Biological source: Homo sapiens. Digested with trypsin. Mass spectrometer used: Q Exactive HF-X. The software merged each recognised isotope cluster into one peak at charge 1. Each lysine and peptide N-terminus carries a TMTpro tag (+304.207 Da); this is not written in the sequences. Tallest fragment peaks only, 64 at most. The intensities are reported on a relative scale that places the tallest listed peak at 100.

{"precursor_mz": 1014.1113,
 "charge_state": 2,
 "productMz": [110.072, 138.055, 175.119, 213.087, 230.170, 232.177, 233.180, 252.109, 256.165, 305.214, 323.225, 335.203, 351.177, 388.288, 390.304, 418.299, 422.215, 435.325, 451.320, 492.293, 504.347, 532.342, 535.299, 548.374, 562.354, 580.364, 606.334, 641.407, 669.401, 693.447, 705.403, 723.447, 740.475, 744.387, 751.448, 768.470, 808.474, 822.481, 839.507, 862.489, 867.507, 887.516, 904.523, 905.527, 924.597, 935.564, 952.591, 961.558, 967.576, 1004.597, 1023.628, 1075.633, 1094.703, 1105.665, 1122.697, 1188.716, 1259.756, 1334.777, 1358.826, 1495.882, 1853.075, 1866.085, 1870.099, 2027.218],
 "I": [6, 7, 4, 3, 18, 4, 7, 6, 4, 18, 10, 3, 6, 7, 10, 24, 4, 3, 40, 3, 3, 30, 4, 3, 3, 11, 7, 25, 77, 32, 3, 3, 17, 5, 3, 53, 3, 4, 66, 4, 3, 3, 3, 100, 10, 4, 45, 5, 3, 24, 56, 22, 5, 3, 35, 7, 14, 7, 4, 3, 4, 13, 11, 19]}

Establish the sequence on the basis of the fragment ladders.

The precursor ion at m/z 1014.1113 carries charge 2+, so its neutral mass is 2026.208 Da.

Here is the y series, read from the C-terminus and starting from water plus a proton (19.018):
y1 451.320: +432.302 = K(+304.21)
y2 580.364: +129.044 = E
y3 693.447: +113.083 = L/I
y4 808.474: +115.027 = D
y5 905.527: +97.053 = P
y6 1004.597: +99.070 = V
y7 1075.633: +71.036 = A
y8 1188.716: +113.083 = L/I
y9 1259.756: +71.040 = A
y10 1358.826: +99.070 = V
y11 1495.882: +137.056 = H
Mass difference, last y ion to MH+: 531.33 = possibly A + R, or L/I + N, or Q + V, after taking off the terminal +304.21

b series, reading in from the N-terminus, initial value a proton (1.007):
b1 418.299: +417.292 = L/I with the terminal +304.21
b2 532.342: +114.043 = N
b3 669.401: +137.059 = H
b4 768.470: +99.069 = V
b5 839.507: +71.037 = A
b6 952.591: +113.084 = L/I
b7 1023.628: +71.037 = A
b8 1122.697: +99.069 = V
b10 1334.777: +212.080 = possibly D + P
From: last b ion; to: whole peptide (MH+ - H2O); difference: 674.43 = an unresolved gap

Peptide matched to the spectrum: LNHVAIAVPDLEK, computed mass 2026.207 Da. Telling L from I takes more than these masses.

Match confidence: 99%
Matched peaks:
451.320 y1
580.364 y2
693.447 y3
808.474 y4
905.527 y5
1004.597 y6
1075.633 y7
1188.716 y8
1259.756 y9
1358.826 y10
1495.882 y11
418.299 b1
532.342 b2
669.401 b3
768.470 b4
839.507 b5
952.591 b6
1023.628 b7
1122.697 b8
1334.777 b10
562.354 y2-H2O
887.516 y5-H2O
751.448 b4-NH3
822.481 b5-NH3
935.564 b6-NH3
1105.665 b8-NH3
390.304 a1
504.347 a2
641.407 a3
740.475 a4
924.597 a6
1094.703 a8
2027.218 precursor
213.087 internal-PD
252.109 internal-NH
256.165 internal-AIA
351.177 internal-NHV
422.215 internal-NHVA
110.072 Imm-H
305.214 tag ion